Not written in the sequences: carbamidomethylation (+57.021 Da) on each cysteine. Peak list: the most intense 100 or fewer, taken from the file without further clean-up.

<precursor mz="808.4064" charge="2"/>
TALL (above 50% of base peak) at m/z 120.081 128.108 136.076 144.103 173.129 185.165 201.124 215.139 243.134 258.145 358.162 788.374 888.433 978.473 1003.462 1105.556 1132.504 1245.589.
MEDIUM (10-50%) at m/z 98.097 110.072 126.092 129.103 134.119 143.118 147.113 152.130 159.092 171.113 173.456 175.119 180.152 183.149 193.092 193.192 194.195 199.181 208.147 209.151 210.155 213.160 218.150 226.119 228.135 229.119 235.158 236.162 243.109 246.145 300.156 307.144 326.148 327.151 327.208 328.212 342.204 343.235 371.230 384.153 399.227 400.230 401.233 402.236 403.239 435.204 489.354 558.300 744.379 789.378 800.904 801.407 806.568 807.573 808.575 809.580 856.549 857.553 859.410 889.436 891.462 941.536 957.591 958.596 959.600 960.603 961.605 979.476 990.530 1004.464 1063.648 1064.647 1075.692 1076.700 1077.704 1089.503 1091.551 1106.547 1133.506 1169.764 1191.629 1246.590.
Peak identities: 159.09 [imm W], 173.13 [a2+], 175.12 [y1+], 201.12 [b2+], 258.15 [b3+], 343.24 [a4+], 371.23 [b4+], 558.30 [y6+], 744.38 [y7+], 888.43 [y9+], 889.44 [y9+ iso1], 1003.46 [y10+], 1004.46 [y10+ iso1], 1132.50 [y11+], 1133.51 [y11+ iso1], 1245.59 [y12+], 1246.59 [y12+ iso1]
Best candidate: TVGILEN[+0.9840]GSWGPTAGR, probability 99%
Share of listed intensity explained: 23% | Bonds covered: 9 of 15 | Order taken from the database: T1-V2, G8-S9, G11-G15

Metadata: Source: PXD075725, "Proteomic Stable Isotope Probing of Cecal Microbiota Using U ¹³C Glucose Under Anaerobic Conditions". Digestion of the proteins employed trypsin. Setup: Orbitrap Fusion Lumos, HCD.